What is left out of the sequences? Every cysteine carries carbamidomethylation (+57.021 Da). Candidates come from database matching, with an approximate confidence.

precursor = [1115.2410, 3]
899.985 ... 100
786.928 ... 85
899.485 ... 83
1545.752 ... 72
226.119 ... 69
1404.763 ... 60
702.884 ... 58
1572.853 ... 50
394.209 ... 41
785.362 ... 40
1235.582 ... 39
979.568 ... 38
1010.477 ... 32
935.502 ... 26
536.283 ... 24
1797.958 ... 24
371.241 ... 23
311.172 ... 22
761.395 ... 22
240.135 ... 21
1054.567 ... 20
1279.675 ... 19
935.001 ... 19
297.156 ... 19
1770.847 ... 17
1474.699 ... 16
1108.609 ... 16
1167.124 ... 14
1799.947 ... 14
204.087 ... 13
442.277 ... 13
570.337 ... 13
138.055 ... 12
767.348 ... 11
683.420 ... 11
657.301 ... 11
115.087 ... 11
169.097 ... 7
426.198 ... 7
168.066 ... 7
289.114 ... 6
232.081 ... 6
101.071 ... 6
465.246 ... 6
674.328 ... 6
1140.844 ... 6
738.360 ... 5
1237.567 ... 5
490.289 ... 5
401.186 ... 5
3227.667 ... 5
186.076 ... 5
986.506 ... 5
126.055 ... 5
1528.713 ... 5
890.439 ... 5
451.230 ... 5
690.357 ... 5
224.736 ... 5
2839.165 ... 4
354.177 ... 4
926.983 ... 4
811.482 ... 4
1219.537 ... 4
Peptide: PTMAAGQQPQPQPAAAPQPAPAQEPAIQAPVRQ with an M+1 precursor
Confidence: 90%
Mods: none
Formula: C145H232N44O45S
From protein: AP2-associated protein kinase 1 (AAK1, Q2M2I8)
Location: 567-599
Taxon: Homo sapiens
Observed mass: 3342.701 Da (M+1 peak)
Peak labels: 899.985 (y(17)²⁺ M+1) | 786.928 (y(15)²⁺) | 899.485 (y(17)²⁺) | 1545.752 (b(16)) | 226.119 (QP internal) | 1404.763 (y(13)) | 702.884 (y(13)²⁺) | 1572.853 (y(15)) | 394.209 (PQPA internal) | 785.362 (b(8)) | 1235.582 (b(12)) | 979.568 (y(9)) | 1010.477 (b(10)) | 935.502 (y(18)²⁺ M+1) | 536.283 (PQPAAA internal) | 1797.958 (y(17)) | 311.172 (PAAA internal) | 240.135 (PAA internal) | 1054.567 (y(21)²⁺) | 1279.675 (y(25)²⁺) | 935.001 (y(18)²⁺) | 297.156 (QPA internal) | 1770.847 (b(18)) | 1474.699 (b(15)) | 1108.609 (y(10)) | 1167.124 (y(23)²⁺) | 570.337 (y(5)) | 767.348 (b(8)-H2O) | 657.301 (b(7)) | 169.097 (PA internal) | 426.198 (PAQE internal) | 101.071 (imm Q) | 465.246 (PQPAA internal) | 490.289 (y(9)²⁺) | 401.186 (b(4)) | 3227.667 (y(32)-H2O) | 1528.713 (b(16)-NH3) | 451.230 (QPQP internal) | 354.177 (QQP internal) | 811.482 (y(7))

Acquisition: The sample comes from Homo sapiens. Recorded for this sample: material: cells; strain: 143B.TK- and its rho0 derivative (mixed); method: SILAC labelling, Q Exactive; silac mix: rho0 cells versus parental 143B.TK- cells. The experiment used HCD for fragmentation.